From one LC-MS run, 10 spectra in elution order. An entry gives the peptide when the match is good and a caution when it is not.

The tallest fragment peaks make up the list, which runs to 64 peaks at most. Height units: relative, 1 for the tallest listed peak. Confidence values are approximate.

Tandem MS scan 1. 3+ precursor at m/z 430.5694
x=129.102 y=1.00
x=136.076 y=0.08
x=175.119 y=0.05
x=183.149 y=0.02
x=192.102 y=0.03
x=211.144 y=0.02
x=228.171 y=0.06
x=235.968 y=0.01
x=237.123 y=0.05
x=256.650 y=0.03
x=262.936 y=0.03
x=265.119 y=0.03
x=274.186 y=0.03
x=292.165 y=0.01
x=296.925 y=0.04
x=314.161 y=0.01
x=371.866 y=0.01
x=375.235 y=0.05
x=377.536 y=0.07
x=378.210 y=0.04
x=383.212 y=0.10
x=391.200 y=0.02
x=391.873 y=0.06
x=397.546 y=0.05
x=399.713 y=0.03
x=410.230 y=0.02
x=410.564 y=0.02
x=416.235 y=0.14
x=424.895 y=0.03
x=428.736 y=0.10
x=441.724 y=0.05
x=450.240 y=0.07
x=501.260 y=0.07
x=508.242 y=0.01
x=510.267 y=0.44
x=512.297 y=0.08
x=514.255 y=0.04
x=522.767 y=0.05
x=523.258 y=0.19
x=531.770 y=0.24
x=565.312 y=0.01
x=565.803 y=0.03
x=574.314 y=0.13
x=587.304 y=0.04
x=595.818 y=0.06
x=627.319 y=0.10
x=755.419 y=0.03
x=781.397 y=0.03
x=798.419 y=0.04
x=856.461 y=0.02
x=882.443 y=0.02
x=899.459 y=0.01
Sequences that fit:
* VKYTK(+43.01)DHTVR, probability 0.85
Cleavages seen: 9 of 9; Taxon: Homo sapiens
Labelled peaks: y1 = 175.119 | y2 = 274.186 | y3 = 375.235 | y4 = 512.297 | y4^2 = 256.650 | y5 = 627.319 | y5^2 = 314.161 | y6 = 798.419 | y6^2 = 399.713 | y7 = 899.459 | y7^2 = 450.240 | y8^2 = 531.770 | y9^2 = 595.818 | y9^3 = 397.546 | b2 = 228.171 | y6-17 = 781.397 | y6-17^2 = 391.200 | y7-17 = 882.443 | y7-17^2 = 441.724 | y8-18^2 = 522.767 | y8-17^2 = 523.258 | y9-17^2 = 587.304 | b2-17 = 211.144 | precursor-17^3 = 424.895 | Y immonium = 136.076

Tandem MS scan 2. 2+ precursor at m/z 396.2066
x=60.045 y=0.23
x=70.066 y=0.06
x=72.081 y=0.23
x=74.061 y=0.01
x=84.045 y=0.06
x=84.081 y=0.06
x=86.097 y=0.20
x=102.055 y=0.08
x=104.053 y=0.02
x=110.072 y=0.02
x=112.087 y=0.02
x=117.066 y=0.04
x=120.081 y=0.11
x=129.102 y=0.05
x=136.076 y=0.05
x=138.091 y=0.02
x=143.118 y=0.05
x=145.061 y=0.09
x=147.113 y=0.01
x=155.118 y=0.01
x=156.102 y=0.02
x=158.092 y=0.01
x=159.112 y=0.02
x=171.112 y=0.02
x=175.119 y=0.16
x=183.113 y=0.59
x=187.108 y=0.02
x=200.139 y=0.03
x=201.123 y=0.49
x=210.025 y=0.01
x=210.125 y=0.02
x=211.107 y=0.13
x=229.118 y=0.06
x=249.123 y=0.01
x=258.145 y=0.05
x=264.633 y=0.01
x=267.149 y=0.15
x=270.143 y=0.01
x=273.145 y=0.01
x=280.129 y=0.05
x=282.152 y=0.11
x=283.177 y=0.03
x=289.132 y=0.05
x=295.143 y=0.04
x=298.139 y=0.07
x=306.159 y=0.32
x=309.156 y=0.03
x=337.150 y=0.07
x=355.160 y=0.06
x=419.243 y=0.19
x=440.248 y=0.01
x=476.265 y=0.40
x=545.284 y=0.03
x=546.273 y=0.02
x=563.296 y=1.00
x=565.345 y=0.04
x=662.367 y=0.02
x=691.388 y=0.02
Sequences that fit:
* EVSGLMR, probability 0.99
Cleavages seen: 6 of 6; Taxon: Homo sapiens; Specificity: one end was not made by the enzyme
Labelled peaks: y1 = 175.119 | y2 = 306.159 | y3 = 419.243 | y4 = 476.265 | y5 = 563.296 | y5^2 = 282.152 | y6 = 662.367 | b2 = 229.118 | y1-17 = 158.092 | y2-17 = 289.132 | y5-18 = 545.284 | y5-17 = 546.273 | y5-18^2 = 273.145 | b2-18 = 211.107 | b3-18 = 298.139 | b4-18 = 355.160 | a1 = 102.055 | a2 = 201.123 | internal SG-28 = 117.066 | internal GL-28 = 143.118 | internal SG = 145.061 | internal VS-28 = 159.112 | internal GL = 171.112 | internal VS = 187.108 | internal SGL = 258.145 | S immonium = 60.045 | V immonium = 72.081 | E-18 immonium = 84.045 | L/I immonium = 86.097 | M immonium = 104.053 | R-17 immonium = 112.087

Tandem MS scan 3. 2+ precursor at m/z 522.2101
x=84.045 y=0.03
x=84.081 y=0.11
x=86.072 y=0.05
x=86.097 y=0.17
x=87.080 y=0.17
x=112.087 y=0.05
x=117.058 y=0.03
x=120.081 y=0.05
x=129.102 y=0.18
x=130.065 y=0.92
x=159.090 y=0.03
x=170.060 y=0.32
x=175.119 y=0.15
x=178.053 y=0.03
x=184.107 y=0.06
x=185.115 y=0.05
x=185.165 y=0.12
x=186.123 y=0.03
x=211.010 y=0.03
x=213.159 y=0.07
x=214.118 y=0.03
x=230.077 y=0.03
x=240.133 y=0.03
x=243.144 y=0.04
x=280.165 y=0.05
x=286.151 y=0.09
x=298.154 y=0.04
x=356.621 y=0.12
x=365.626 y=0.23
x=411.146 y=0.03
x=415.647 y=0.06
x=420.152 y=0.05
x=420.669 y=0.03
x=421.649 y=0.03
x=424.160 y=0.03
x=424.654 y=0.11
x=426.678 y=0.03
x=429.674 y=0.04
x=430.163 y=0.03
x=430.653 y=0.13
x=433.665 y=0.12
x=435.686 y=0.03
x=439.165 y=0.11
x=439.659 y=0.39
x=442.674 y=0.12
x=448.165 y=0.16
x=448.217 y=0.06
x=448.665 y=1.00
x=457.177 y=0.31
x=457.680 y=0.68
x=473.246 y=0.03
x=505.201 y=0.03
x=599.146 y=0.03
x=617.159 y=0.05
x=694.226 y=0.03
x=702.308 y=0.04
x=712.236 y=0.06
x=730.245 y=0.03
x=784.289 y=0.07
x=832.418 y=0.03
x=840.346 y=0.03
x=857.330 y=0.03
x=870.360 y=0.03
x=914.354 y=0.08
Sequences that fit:
* WKIDGSER plus an iron(III) ion in place of three protons (+52.911 Da), site not determined, probability 0.40
Labelled peaks: y1 = 175.119 | y4 = 448.217 | y7 = 857.330 | y2-18 = 286.151 | b2-17 = 298.154 | E-18 immonium = 84.045 | K-17 immonium = 84.081 | L/I immonium = 86.097 | R-17 immonium = 112.087 | W immonium = 159.090

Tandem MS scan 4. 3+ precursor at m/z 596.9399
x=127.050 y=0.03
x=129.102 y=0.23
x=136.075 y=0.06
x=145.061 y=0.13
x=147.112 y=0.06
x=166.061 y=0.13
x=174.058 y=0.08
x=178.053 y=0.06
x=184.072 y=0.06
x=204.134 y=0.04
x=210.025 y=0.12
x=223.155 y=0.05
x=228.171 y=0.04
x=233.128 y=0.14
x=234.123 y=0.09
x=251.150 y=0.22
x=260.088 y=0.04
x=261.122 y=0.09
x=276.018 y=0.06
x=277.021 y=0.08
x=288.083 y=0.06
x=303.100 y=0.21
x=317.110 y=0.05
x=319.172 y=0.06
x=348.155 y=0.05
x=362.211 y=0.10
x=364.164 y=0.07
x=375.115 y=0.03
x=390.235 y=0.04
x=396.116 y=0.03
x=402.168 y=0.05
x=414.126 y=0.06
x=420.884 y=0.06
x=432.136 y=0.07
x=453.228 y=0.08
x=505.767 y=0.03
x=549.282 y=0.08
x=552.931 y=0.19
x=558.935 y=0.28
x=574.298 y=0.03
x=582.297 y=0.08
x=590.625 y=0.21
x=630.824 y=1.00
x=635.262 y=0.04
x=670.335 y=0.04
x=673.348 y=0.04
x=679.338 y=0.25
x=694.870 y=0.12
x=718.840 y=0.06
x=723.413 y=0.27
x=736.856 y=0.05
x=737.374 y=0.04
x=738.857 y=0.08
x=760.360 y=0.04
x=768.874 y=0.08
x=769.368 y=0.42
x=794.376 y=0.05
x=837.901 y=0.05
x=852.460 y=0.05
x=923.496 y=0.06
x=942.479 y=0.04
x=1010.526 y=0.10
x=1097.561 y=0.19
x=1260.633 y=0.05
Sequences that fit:
* GSGDDPYSSAEPHVSGVK, probability 0.99
Cleavages seen: 12 of 17; Taxon: Homo sapiens; Specificity: one end was not made by the enzyme
Labelled peaks: y1 = 147.112 | y4 = 390.235 | y7 = 723.413 | y7^2 = 362.211 | y8 = 852.460 | y9 = 923.496 | y10 = 1010.526 | y10^2 = 505.767 | y11 = 1097.561 | y11^2 = 549.282 | y12 = 1260.633 | y13^2 = 679.338 | y14^2 = 736.856 | y15^2 = 794.376 | b2 = 145.061 | b4 = 317.110 | b5 = 432.136 | y1-18 = 129.102 | y2-18 = 228.171 | y13-18^2 = 670.335 | b2-18 = 127.050 | b3-18 = 184.072 | b5-18 = 414.126 | internal PY-28 = 233.128 | internal SGD = 260.088 | internal PY = 261.122 | internal GDD = 288.083 | internal PYS = 348.155 | internal EPH = 364.164 | internal SGDD = 375.115 | Y immonium = 136.075

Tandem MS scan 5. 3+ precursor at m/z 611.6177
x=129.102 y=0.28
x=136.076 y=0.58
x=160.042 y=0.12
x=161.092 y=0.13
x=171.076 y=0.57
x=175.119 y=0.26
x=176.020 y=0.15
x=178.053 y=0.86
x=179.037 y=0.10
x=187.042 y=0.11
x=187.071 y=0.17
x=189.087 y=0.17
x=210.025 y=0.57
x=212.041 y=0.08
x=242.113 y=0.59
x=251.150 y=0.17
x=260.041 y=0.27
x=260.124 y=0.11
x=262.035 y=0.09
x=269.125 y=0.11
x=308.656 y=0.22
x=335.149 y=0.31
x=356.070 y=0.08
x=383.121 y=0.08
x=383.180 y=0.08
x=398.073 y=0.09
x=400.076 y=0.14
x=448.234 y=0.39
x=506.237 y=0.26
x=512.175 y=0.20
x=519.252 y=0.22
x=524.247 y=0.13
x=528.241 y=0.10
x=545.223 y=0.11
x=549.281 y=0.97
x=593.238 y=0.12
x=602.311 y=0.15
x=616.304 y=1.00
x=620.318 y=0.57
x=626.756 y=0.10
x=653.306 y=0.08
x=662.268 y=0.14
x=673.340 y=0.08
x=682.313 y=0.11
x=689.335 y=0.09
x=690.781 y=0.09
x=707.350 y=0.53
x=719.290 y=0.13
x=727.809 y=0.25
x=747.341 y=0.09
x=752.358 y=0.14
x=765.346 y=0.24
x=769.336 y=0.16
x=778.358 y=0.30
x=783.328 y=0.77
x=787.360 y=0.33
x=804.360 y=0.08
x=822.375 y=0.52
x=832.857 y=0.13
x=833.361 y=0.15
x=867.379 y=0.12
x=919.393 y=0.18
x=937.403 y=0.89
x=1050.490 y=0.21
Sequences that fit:
* TSAPGGGPGTLDDSATIC(+57.02)R, probability 0.99
Cleavages seen: 13 of 18; Taxon: Homo sapiens; Specificity: one end was not made by the enzyme
Labelled peaks: y1 = 175.119 | y2 = 335.149 | y3 = 448.234 | y4 = 549.281 | y5 = 620.318 | y6 = 707.350 | y7 = 822.375 | y8 = 937.403 | y9 = 1050.490 | y12^2 = 653.306 | y16^2 = 787.360 | b2 = 189.087 | b3 = 260.124 | b7 = 528.241 | b9 = 682.313 | y5-18 = 602.311 | y6-18 = 689.335 | y7-18 = 804.360 | y8-18 = 919.393 | y16-18^2 = 778.358 | b2-18 = 171.076 | b3-18 = 242.113 | b10-18 = 765.346 | a2 = 161.092 | internal PGGG = 269.125

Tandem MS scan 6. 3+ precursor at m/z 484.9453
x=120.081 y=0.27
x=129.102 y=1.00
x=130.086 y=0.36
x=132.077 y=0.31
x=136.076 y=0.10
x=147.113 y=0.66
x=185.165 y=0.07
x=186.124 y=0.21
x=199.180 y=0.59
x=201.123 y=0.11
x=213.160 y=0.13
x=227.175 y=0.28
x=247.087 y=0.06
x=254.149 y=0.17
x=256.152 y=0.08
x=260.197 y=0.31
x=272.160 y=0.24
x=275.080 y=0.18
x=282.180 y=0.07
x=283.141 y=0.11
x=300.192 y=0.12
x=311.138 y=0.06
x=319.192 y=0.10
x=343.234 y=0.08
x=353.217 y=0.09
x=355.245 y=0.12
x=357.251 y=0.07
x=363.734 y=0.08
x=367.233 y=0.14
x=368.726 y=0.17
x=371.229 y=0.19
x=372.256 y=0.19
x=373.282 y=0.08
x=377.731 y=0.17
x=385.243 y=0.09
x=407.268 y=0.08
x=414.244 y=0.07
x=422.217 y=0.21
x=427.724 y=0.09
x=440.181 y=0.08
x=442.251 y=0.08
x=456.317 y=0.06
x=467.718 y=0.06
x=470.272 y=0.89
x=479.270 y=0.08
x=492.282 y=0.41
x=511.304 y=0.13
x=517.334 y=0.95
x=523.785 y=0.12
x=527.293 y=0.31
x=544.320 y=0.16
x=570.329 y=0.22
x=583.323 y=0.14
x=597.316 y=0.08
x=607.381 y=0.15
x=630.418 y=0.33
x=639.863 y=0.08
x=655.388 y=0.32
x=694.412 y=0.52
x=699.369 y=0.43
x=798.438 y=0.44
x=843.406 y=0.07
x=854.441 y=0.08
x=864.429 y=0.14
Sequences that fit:
* RVVN(+0.98)GKVEYFLK, probability 0.99
Cleavages seen: 9 of 11; Taxon: Homo sapiens
Labelled peaks: y1 = 147.113 | y2 = 260.197 | y3 = 407.268 | y4 = 570.329 | y5 = 699.369 | y6 = 798.438 | y8^2 = 492.282 | b3 = 355.245 | b4 = 470.272 | b5 = 527.293 | b6 = 655.388 | b7^2 = 377.731 | b8^2 = 442.251 | b9^2 = 523.785 | b10^2 = 597.316 | y1-18 = 129.102 | y1-17 = 130.086 | y11-18^2 = 639.863 | b2-17^2 = 120.081 | b6-18^2 = 319.192 | b7-18^2 = 368.726 | precursor-17^3 = 479.270 | internal GK = 186.124 | internal YF-28 = 283.141 | internal YF = 311.138 | internal EYF = 440.181 | Y immonium = 136.076

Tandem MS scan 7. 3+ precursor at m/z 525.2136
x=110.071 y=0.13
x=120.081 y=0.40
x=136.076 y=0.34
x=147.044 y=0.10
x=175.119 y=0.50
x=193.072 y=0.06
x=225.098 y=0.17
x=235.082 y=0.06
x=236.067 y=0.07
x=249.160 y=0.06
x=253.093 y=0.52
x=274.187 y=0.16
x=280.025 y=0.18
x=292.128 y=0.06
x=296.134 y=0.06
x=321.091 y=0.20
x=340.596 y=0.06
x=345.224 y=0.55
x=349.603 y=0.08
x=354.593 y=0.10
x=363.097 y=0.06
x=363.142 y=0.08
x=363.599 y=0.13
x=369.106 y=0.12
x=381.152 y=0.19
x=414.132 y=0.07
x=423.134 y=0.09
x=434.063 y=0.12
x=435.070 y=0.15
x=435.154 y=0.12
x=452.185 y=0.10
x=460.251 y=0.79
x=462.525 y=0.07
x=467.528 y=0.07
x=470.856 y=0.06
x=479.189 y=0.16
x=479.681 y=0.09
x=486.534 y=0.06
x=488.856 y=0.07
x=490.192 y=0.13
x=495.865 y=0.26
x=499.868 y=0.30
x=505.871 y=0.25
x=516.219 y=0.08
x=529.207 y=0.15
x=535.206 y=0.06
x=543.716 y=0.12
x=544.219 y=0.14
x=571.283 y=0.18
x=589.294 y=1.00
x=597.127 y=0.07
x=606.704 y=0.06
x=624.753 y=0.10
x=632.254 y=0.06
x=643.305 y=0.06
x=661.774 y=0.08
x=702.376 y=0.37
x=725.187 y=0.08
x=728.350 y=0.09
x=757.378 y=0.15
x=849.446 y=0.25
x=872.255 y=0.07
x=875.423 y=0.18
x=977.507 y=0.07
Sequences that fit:
* DHQYQFLEDAVR and an iron(III) ion in place of three protons (+52.911 Da), position not fixed by the fragments, probability 0.90
Taxon: Homo sapiens
Labelled peaks: y1 = 175.119 | y2 = 274.187 | y3 = 345.224 | y4 = 460.251 | y5 = 589.294 | y6 = 702.376 | y7 = 849.446 | y8 = 977.507 | b3 = 434.063 | b4 = 597.127 | b5 = 725.187 | b5^2 = 363.097 | b6 = 872.255 | y5-18 = 571.283 | internal QY = 292.128 | H immonium = 110.071 | F immonium = 120.081 | Y immonium = 136.076

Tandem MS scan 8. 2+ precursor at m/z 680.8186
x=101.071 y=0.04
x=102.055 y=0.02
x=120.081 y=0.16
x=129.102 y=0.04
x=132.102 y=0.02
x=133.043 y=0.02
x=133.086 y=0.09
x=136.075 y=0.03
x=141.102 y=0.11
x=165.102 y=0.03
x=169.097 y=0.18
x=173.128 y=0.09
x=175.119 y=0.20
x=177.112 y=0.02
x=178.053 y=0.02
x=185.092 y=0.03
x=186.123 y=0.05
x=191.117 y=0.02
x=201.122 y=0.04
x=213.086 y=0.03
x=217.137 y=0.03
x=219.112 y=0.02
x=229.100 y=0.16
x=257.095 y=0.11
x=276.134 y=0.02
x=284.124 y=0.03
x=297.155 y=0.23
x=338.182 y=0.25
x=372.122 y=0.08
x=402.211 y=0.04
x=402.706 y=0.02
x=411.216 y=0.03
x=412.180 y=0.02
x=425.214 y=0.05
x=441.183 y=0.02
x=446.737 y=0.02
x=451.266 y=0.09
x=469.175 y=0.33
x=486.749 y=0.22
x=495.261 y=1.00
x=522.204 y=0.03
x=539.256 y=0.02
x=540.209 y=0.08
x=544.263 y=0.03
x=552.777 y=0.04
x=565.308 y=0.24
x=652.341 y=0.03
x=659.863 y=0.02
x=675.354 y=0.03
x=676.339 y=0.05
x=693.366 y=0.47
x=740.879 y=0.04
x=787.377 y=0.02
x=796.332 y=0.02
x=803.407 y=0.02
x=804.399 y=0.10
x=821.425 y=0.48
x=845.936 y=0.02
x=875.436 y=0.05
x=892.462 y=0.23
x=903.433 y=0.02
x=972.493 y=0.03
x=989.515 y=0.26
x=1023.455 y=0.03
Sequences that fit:
* C(+39.99)LDPAQQNLYR, probability 0.75
Labelled peaks: y1 = 175.119 | y2 = 338.182 | y3 = 451.266 | y4 = 565.308 | y5 = 693.366 | y6 = 821.425 | y6^2 = 411.216 | y7 = 892.462 | y7^2 = 446.737 | y8 = 989.515 | y8^2 = 495.261 | y9^2 = 552.777 | b2 = 257.095 | b3 = 372.122 | b4 = 469.175 | b5 = 540.209 | b7 = 796.332 | b9 = 1023.455 | y5-17 = 676.339 | y6-17 = 804.399 | y6-17^2 = 402.706 | y7-17 = 875.436 | y8-17 = 972.493 | y8-17^2 = 486.749 | y9-17^2 = 544.263 | b5-18 = 522.204 | a2 = 229.100 | a4 = 441.183 | internal PA-28 = 141.102 | internal PA = 169.097 | internal DP-28 = 185.092 | internal DP = 213.086 | internal DPA = 284.124 | internal PAQ = 297.155 | internal DPAQ = 412.180 | internal PAQQ = 425.214 | internal PAQQN = 539.256 | internal PAQQNL = 652.341 | Q immonium = 101.071 | Y immonium = 136.075

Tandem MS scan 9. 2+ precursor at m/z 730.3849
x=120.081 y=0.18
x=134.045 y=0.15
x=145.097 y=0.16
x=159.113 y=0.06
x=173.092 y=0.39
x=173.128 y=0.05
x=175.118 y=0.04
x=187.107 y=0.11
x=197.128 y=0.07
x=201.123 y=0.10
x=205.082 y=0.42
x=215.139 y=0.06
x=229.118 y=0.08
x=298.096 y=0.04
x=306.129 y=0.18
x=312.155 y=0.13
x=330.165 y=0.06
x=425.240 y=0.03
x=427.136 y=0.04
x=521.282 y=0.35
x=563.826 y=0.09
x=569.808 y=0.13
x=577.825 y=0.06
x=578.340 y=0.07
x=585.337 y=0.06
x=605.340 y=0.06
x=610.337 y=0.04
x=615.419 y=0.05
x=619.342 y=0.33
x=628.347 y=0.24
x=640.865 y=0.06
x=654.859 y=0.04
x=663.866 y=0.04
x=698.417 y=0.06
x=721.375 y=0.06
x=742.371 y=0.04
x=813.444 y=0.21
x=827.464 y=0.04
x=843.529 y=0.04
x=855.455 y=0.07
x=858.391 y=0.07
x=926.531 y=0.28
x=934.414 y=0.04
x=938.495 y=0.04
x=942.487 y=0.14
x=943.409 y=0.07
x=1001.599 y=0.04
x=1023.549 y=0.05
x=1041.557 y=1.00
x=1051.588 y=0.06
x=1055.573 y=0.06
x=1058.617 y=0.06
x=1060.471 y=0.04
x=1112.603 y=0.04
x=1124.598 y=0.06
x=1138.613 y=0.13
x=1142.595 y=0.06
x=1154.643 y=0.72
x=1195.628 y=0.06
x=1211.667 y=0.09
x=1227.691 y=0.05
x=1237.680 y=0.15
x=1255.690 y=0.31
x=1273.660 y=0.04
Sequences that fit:
* VSLERLDLDLTAD, probability 0.99
Cleavages seen: 9 of 12; Taxon: Homo sapiens; Specificity: one end was not made by the enzyme
Labelled peaks: y1 = 134.045 | y2 = 205.082 | y3 = 306.129 | y11 = 1273.660 | b2 = 187.107 | b5 = 585.337 | b6 = 698.417 | b7 = 813.444 | b8 = 926.531 | b9 = 1041.557 | b9^2 = 521.282 | b10 = 1154.643 | b10^2 = 577.825 | b11 = 1255.690 | b11^2 = 628.347 | b12^2 = 663.866 | b9-18 = 1023.549 | b11-18 = 1237.680 | b11-18^2 = 619.342 | b12-18^2 = 654.859 | a2 = 159.113 | a11 = 1227.691 | precursor-18^2 = 721.375 | internal TA-28 = 145.097 | internal TA = 173.092 | internal SL-28 = 173.128 | internal LT-18 = 197.128 | internal SL = 201.123 | internal LT = 215.139 | internal LD = 229.118 | internal SLE-18 = 312.155 | internal SLE = 330.165

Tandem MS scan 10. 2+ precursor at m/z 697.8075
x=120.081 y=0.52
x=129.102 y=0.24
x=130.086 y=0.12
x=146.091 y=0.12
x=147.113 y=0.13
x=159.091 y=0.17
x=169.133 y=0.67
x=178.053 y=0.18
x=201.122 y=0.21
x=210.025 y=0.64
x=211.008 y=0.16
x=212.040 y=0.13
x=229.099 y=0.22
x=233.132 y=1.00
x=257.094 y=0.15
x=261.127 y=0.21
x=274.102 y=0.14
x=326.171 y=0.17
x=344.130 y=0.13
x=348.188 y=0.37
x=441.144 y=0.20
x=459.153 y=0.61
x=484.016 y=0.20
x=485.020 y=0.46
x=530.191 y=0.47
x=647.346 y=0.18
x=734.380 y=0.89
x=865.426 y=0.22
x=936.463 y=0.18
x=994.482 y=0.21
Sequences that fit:
* C(+39.99)ISDAMSWLNSK, probability 0.75
Labelled peaks: y1 = 147.113 | y3 = 348.188 | y5 = 647.346 | y6 = 734.380 | y7 = 865.426 | y8 = 936.463 | b2 = 257.094 | b3 = 344.130 | b4 = 459.153 | b5 = 530.191 | y1-18 = 129.102 | y1-17 = 130.086 | b4-18 = 441.144 | a2 = 229.099 | internal IS = 201.122 | internal SDA = 274.102 | W immonium = 159.091

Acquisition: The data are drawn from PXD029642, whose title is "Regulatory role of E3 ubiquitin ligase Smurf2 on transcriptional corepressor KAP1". The sample under study is from Homo sapiens. Digestion enzyme: trypsin. Setup: Q Exactive, HCD.